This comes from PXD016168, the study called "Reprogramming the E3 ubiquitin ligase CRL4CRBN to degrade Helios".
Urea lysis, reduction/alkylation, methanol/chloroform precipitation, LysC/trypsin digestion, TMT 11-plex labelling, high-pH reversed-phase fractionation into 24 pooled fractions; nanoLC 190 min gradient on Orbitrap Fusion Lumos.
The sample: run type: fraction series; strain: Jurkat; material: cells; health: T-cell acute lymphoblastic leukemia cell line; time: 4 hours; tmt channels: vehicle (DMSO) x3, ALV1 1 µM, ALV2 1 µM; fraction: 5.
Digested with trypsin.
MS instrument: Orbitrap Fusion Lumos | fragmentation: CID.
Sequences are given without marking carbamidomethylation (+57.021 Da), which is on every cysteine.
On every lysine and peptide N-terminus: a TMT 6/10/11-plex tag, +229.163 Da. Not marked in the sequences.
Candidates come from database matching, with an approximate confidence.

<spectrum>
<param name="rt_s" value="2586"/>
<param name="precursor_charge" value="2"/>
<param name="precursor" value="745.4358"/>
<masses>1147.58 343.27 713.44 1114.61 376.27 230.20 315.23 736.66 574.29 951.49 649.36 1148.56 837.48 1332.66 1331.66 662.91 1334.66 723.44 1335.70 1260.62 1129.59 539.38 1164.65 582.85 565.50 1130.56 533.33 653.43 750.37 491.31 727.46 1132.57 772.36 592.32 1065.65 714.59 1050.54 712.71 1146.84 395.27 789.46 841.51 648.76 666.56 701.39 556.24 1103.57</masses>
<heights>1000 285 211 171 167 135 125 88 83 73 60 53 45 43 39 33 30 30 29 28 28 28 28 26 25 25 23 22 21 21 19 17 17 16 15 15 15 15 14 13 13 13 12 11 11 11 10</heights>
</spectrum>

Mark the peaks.
343.27  b1+
376.27  y1+
491.31  y2+
539.38  b3+
574.29  y9++
649.36  y4+
653.43  b4+
723.44  b5-NH3+
837.48  y6+
841.51  b6+
951.49  y7+
1050.54  y8+
1114.61  b9+
1129.59  y9-H2O+
1130.56  y9-NH3+
1147.58  y9+

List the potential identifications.
IPVNSTGTDK [confident, 99%]

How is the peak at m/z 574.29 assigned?
The ion observed at m/z 574.29 is y9++. It represents the last 9 residues (PVNSTGTDK), charge 2+.

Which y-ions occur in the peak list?
y1, y2, y4, y6, y7, y8 and y9.